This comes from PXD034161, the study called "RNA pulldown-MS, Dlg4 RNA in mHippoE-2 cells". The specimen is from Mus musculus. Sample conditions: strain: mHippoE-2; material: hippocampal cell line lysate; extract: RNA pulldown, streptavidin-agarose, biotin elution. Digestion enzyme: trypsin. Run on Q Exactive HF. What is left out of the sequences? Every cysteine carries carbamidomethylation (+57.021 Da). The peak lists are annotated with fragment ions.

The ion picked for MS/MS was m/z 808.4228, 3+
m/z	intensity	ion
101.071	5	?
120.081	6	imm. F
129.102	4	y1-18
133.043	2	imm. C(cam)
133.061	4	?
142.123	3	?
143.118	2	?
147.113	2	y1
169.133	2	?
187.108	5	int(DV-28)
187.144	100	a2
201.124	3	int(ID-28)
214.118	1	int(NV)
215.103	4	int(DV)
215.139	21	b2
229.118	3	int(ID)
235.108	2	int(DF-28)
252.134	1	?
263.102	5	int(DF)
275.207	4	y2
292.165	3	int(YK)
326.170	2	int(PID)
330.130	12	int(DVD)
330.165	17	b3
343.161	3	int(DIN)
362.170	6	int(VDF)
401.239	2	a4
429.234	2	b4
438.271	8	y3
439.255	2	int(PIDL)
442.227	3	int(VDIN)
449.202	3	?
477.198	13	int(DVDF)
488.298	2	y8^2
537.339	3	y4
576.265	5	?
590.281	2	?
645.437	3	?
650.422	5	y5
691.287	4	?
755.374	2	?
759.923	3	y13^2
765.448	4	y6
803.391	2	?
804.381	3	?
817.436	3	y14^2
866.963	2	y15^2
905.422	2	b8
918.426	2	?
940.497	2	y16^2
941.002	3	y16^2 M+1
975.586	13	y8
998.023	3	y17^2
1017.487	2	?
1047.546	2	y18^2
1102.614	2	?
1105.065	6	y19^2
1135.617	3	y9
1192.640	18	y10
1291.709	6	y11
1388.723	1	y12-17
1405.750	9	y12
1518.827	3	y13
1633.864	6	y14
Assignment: TIDVDFVDINVGCPIDLVYKK
Match probability: 99%
PTMs: only the fixed ones
Chemical formula: C110H175N25O34S
From protein: tRNA-dihydrouridine(47) synthase [NAD(P)(+)]-like (Dus3l, Q91XI1)
Position in protein: 371-391
Taxon: Mus musculus
Precursor neutral mass: 2422.247 Da